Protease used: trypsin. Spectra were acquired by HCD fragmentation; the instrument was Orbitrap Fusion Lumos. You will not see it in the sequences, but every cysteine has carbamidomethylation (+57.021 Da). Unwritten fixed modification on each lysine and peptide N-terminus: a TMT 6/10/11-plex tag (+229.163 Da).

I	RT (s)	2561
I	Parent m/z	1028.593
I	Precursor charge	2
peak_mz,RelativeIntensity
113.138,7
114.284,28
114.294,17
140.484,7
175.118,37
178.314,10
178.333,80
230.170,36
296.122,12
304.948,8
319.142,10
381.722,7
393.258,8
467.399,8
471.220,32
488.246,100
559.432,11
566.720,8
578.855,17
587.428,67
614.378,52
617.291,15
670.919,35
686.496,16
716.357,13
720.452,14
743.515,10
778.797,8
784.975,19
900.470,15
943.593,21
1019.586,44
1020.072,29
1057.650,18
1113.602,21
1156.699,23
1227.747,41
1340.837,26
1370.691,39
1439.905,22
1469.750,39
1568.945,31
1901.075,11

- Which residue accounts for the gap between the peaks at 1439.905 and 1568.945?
  The gap is 129.040, which matches glutamate (E), residue mass 129.043.

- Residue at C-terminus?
  R, arginine.

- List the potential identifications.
  KVGAENVAIVEPSER
Estimated confidence: 0.99

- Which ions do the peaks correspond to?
  175.118 y1, 230.170 intact tag, 471.220 y4-NH3, 488.246 y4, 559.432 a1, 578.855 b7++, 587.428 b1, 614.378 b8++, 617.291 y5, 670.919 b9++, 686.496 b2, 716.357 y6, 720.452 b10++, 743.515 b3, 784.975 b11++, 900.470 y8, 943.593 b5, 1019.586 p-H2O++, 1020.072 p-NH3++, 1057.650 b6, 1113.602 y10, 1156.699 b7, 1227.747 b8, 1340.837 b9, 1370.691 y13, 1439.905 b10, 1469.750 y14, 1568.945 b11

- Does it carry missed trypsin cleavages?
  1, after K1.